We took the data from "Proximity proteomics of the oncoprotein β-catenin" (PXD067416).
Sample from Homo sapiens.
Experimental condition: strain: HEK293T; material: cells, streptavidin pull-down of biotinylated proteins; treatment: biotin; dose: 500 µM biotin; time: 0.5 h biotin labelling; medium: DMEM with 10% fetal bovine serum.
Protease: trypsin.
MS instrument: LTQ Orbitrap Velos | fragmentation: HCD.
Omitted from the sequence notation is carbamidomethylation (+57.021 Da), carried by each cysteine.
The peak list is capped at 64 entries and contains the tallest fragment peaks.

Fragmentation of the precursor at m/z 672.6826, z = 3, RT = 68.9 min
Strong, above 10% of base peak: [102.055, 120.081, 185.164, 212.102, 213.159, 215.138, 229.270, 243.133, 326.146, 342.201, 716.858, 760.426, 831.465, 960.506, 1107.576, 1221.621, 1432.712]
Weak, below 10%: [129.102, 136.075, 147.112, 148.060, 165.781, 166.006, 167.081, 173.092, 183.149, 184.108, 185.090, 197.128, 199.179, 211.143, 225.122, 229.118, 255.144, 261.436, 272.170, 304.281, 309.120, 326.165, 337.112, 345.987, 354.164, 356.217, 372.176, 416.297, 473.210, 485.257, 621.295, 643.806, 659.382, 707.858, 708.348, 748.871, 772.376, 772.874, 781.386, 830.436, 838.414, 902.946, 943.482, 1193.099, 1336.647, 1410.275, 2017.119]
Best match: VLELEPNNFEATNELRK
P(correct): 99%
Lower-ranked matches: -
Modified residues: none
Monoisotopic mass: 2015.0324 Da
Precursor mass error: -3.2 ppm
Cleavages seen: 12 of 16
Species: Homo sapiens
Interpreted peaks: [(102.055, "imm(E)"), (120.081, "imm(F)"), (129.102, "y1-H2O"), (147.112, "y1"), (173.092, "AT internal"), (184.108, "PN-CO internal"), (185.164, "a2"), (212.102, "PN internal"), (213.159, "b2"), (215.138, "LE-CO internal"), (225.122, "LE-H2O internal"), (243.133, "LE internal"), (326.146, "PNN internal"), (342.201, "b3"), (354.164, "ELE-H2O internal"), (356.217, "LEL internal"), (372.176, "ELE internal"), (416.297, "y3"), (473.210, "PNNF internal"), (485.257, "LELE internal"), (659.382, "y5"), (707.858, "y12-H2O++"), (708.348, "y12-NH3++"), (716.858, "y12++"), (760.426, "y6"), (772.376, "y13-H2O++"), (772.874, "y13-NH3++"), (781.386, "y13++"), (831.465, "y7"), (943.482, "y8-NH3"), (960.506, "y8"), (1107.576, "y9"), (1221.621, "y10"), (1432.712, "y12")]